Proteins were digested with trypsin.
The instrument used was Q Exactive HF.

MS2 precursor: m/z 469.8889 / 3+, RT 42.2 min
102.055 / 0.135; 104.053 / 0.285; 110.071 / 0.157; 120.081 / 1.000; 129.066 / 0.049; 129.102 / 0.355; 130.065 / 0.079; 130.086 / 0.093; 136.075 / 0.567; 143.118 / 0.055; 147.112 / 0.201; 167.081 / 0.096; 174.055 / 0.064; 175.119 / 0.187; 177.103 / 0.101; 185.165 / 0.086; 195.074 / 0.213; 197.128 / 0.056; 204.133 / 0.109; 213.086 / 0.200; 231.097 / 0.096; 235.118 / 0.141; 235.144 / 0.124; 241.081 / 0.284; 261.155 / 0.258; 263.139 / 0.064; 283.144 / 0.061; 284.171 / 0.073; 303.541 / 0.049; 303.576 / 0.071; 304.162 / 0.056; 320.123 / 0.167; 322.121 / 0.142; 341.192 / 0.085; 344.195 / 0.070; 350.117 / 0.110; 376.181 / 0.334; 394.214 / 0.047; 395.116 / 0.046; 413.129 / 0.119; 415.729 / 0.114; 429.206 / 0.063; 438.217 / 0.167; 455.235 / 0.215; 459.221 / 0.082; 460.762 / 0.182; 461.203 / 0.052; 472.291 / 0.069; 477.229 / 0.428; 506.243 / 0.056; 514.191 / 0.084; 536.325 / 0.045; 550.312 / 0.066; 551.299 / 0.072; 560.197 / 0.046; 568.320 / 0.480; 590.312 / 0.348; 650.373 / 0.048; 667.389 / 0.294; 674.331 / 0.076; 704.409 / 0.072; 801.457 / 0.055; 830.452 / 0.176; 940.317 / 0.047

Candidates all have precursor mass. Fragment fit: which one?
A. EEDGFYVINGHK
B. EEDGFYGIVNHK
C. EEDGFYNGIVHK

The answer is EEDGFYVINGHK, option A.

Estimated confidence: very high
Peak assignments: 147.11 y1, 284.17 y2, 341.19 y3, 455.24 y4, 568.32 y5, 667.39 y6, 830.45 y7, 415.73 y7²⁺, 129.10 y1-H2O, 130.09 y1-NH3, 551.30 y5-NH3, 241.08 b2-H2O, 413.13 b4-H2O, 560.20 b5-H2O, 102.06 a1, 231.10 a2, 235.14 int. YV-CO, 263.14 int. YV, 320.12 int. DGF, 110.07 immonium H, 120.08 immonium F, 136.08 immonium Y